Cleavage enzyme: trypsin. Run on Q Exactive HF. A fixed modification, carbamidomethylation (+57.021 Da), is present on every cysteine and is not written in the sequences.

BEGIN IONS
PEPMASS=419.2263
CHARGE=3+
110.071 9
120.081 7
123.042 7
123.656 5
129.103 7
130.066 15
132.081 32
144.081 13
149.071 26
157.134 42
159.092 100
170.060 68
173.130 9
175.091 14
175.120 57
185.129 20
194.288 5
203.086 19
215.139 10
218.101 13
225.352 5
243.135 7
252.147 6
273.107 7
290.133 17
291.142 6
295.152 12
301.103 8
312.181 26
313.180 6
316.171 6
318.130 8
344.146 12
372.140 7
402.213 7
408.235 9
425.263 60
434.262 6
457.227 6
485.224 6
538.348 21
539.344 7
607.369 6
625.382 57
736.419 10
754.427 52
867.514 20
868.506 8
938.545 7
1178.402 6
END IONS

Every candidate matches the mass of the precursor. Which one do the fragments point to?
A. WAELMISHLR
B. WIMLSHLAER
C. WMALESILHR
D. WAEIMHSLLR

(C)
The matched b and y ions number 3 for A, 2 for B, 10 for C and 2 for D.

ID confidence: near certain, 99%
Fragment ions: imm. H 110.071, int. AL-28 157.134, imm. W 159.092, int. MA-28 175.091, y1 175.120, int. AL 185.129, int. MA 203.086, int. LE-28 215.139, int. LE 243.135, a2 290.133, y2-17 295.152, y2 312.181, int. MAL 316.171, b2 318.130, y3-17 408.235, y3 425.263, y7^2 434.262, y4 538.348, y5-18 607.369, y5 625.382, y6-18 736.419, y6 754.427, y7 867.514, y8 938.545